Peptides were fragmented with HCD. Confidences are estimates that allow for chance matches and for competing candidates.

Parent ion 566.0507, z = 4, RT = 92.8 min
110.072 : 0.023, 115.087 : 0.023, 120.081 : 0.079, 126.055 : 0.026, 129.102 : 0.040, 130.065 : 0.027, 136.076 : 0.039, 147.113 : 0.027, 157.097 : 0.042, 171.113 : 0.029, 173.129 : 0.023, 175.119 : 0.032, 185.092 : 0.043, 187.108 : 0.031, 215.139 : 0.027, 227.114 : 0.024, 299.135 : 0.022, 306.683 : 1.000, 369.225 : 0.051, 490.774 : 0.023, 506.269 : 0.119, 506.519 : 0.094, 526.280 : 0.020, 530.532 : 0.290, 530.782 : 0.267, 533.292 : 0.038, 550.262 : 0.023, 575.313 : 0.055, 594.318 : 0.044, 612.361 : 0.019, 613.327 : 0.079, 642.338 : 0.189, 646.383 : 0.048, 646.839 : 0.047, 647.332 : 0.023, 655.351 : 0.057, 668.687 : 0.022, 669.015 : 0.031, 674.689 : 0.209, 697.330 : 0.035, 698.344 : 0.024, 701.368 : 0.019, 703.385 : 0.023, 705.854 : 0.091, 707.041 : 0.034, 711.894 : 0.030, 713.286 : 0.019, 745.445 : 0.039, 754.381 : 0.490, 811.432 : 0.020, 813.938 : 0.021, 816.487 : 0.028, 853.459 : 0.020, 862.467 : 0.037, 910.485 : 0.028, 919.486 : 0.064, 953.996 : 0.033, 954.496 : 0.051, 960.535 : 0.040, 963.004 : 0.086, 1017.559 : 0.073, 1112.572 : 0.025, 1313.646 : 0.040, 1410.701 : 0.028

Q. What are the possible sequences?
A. AAPPSGGPGFLSIERPDSRPPR
Confidence: firm, 99%
Close rivals: none

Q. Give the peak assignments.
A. 115.087 a2, 120.081 F immonium, 157.097 internal PS-CO, 175.119 y1, 185.092 internal PS, 299.135 internal PSGG, 306.683 y5++, 369.225 y3, 490.774 y8++, 506.269 y19++++, 506.519 y19++++ isotope, 530.532 y20++++, 530.782 y20++++ isotope, 575.313 y15+++, 594.318 y16+++, 612.361 y5, 613.327 y17+++, 642.338 y18+++, 646.839 y11-NH3++, 655.351 y11++, 674.689 y19+++, 703.385 y12-NH3++, 707.041 y20+++, 711.894 y12++, 813.938 y14++, 853.459 y15-H2O++, 862.467 y15++, 910.485 y17-H2O++, 919.486 y17++, 953.996 y18-H2O++, 954.496 y18-NH3++, 963.004 y18++